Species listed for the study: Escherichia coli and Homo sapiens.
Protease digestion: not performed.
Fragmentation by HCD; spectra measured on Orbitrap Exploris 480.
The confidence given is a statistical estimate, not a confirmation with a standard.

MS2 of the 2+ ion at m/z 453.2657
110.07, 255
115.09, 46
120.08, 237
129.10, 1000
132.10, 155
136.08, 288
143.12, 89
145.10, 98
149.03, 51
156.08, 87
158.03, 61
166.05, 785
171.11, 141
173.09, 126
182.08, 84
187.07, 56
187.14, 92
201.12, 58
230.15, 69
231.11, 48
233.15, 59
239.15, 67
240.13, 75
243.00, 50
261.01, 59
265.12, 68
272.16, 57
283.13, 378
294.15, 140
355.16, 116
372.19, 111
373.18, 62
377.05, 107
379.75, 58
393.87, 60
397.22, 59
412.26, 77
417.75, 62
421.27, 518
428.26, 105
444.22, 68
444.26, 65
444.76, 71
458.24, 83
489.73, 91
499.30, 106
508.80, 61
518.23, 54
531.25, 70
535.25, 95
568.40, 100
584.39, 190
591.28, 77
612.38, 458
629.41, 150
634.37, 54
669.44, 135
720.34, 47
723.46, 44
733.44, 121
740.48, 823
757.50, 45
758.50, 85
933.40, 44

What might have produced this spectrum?
#1 ATVRALKM(+15.99) (confidence 99%)

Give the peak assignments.
166.05: y1; 294.15: y2; 634.37: y5; 733.44: y6; 417.75: y7^2; 173.09: b2; 272.16: b3; 428.26: b4; 499.30: b5; 612.38: b6; 740.48: b7; 230.15: y2-CH4SO; 669.44: y6-CH4SO; 145.10: a2; 584.39: a6; 421.27: precursor-CH4SO^2; 444.26: precursor-H2O^2; 444.76: precursor-H2O^2+i